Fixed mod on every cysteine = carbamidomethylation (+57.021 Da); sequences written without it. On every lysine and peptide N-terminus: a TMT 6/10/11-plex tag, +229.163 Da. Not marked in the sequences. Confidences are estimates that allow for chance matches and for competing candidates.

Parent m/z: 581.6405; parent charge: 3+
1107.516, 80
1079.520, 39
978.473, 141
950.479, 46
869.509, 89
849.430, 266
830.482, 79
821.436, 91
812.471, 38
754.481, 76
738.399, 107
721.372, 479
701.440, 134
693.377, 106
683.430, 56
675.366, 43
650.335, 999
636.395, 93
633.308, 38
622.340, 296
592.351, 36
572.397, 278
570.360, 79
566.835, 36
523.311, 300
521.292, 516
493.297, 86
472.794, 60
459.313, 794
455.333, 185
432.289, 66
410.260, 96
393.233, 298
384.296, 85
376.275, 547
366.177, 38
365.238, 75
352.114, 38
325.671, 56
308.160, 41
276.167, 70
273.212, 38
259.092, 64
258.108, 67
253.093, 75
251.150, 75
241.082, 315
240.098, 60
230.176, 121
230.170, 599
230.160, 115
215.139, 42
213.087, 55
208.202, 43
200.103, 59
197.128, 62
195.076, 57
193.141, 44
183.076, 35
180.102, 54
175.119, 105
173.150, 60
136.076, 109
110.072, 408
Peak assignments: 136.076 [Imm-Y] | 200.103 [int(AQ)] | 230.170 [cleaved tag] | 240.098 [int(QE-H2O)] | 241.082 [int(EE-H2O)] | 258.108 [int(QE)] | 259.092 [int(EE)] | 365.238 [a(1)] | 376.275 [y(1)] | 393.233 [b(1)] | 459.313 [y(2)-CH4SO] | 493.297 [a(2)] | 521.292 [b(2)] | 523.311 [y(2)] | 572.397 [y(3)-CH4SO] | 622.340 [a(3)] | 633.308 [b(3)-NH3] | 636.395 [y(3)] | 650.335 [b(3)] | 693.377 [a(4)] | 701.440 [y(4)-CH4SO] | 721.372 [b(4)] | 821.436 [a(5)] | 830.482 [y(5)-CH4SO] | 849.430 [b(5)] | 950.479 [a(6)] | 978.473 [b(6)] | 1079.520 [a(7)] | 1107.516 [b(7)]
Interpretation: YQEAQEEIM(ox)K
P(correct): 99%
Formula: C70[13C]8H125N15[15N]2O25S | Mass error: +2.0 ppm | Cleavages seen: 9 of 9 | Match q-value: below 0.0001 | Protein match: Ankycorbin (RAI14, Q9P0K7) | Protein positions: 601-610 | Protein's organism: Homo sapiens | Precursor neutral mass: 1741.900 Da | Residues the ladder does not order: none

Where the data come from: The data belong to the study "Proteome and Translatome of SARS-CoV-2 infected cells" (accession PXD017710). organism=Homo sapiens. Sample conditions: run type: fraction series; material: cells; fraction: 2. Enzyme used for proteolysis: trypsin. Fragmentation by HCD; spectra measured on Q Exactive HF.